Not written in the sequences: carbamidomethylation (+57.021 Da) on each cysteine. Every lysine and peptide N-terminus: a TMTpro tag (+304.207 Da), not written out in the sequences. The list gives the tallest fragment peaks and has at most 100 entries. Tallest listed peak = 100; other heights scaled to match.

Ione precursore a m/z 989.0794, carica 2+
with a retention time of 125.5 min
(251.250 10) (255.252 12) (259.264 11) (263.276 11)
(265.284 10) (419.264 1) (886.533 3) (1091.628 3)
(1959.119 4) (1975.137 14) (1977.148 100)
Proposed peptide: NPTGLVPVLEDSK
Confidence: possible, 60%
Peak labels:
419.264 → b1
886.533 → b6
1091.628 → y7
1977.148 → prec

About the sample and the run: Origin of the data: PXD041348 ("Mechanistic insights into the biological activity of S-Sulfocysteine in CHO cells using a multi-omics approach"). This sample is of Cricetulus griseus origin. Digestion of the proteins employed trypsin. The instrument in this experiment was timsTOF Pro.